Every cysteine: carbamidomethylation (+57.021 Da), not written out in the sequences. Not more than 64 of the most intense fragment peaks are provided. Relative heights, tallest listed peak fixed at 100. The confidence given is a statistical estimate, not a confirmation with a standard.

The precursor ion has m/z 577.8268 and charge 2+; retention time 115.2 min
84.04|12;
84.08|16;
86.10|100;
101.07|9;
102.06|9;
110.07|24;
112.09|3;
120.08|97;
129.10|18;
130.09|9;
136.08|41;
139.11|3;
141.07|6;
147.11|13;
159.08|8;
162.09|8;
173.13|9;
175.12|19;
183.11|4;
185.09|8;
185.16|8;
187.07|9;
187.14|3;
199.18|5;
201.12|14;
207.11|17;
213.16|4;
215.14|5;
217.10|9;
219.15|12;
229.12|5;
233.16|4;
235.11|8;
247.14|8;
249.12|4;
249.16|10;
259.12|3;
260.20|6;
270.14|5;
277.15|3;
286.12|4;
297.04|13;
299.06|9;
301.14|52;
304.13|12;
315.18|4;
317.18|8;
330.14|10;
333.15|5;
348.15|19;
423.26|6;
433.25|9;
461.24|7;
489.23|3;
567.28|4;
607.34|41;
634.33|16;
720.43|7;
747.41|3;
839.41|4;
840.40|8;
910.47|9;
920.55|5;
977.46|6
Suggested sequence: FSSLIPSYIK
Estimated confidence: 99%
Chemical formula: C56H87N11O15
Error: +0.6 ppm
Explained intensity: 59%
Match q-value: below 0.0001
Annotation:
147.11: y1
260.20: y2
423.26: y3
607.34: y5
720.43: y6
920.55: y8
235.11: b2
129.10: y1-H2O
130.09: y1-NH3
217.10: b2-H2O
304.13: b3-H2O
207.11: a2
173.13: int. SL-CO
183.11: int. SL-H2O
185.09: int. PS
201.12: int. SL
249.16: int. YI-CO
277.15: int. YI
330.14: int. PSY-H2O
348.15: int. PSY
461.24: int. IPSY
84.08: immonium K-NH3
86.10: immonium L/I
120.08: immonium F
136.08: immonium Y

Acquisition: Material from Schistosoma mansoni was analysed. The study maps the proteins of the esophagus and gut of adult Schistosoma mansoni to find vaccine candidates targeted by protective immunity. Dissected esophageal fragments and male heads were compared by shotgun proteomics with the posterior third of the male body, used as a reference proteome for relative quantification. Conditions of this sample: material: male posterior third (back end); time: adult, 45 days after mouse infection; sex: male. The sample was digested using trypsin.